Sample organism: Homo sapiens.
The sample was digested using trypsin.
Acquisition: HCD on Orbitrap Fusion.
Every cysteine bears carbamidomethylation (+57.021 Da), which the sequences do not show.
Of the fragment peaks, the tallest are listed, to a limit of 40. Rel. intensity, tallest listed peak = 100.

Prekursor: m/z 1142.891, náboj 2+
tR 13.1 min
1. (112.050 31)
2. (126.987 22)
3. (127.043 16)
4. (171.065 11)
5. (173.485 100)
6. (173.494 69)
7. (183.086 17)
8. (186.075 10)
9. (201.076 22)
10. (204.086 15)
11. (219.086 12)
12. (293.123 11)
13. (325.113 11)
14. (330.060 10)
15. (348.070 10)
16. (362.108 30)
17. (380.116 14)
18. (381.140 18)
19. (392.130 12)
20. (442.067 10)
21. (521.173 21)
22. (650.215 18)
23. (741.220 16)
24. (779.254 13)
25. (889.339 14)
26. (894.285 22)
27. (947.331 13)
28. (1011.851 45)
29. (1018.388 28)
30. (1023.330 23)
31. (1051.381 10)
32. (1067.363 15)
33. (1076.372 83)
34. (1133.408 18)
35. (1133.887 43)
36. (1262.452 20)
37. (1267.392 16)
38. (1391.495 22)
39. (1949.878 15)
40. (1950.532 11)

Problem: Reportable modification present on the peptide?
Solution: No, nothing to report.

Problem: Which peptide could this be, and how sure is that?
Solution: KEEEEDEEDEEDEEEEED, 99%

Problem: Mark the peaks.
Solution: y3 (392.130); y4 (521.173); y5 (650.215); y6 (779.254); y7 (894.285); y8 (1023.330); y10 (1267.392); b7 (889.339); b8 (1018.388); b9 (1133.408); b10 (1262.452); b11 (1391.495); b15²⁺ (947.331); b16²⁺ (1011.851); b17²⁺ (1076.372); b17-H2O²⁺ (1067.363); prec-H2O²⁺ (1133.887)